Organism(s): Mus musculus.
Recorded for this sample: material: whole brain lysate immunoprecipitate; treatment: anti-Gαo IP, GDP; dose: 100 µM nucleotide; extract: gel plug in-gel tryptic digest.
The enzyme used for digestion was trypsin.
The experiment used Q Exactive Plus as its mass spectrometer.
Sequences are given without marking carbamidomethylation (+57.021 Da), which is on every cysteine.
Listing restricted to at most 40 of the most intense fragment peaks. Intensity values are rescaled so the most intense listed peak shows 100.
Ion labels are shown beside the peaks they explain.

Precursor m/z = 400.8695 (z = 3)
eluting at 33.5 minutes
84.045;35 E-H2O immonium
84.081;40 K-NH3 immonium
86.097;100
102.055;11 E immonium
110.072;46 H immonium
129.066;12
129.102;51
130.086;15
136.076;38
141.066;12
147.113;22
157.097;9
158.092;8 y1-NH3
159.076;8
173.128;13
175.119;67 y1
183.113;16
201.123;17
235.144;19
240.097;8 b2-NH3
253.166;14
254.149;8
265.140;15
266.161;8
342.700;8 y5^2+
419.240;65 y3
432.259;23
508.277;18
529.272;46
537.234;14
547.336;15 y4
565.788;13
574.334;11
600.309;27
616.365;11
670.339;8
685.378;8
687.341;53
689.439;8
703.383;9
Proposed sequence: QQEMHKPFR
Conf.: 99%
PTMs: none
Calculated mass: 1199.5870 Da
Error: -0.2 ppm
Matched intensity: 33%
Protein match: Rho GTPase-activating protein 21 (Arhgap21, Q6DFV3)
Protein positions: 541-549
Neutral mass: 1199.587 Da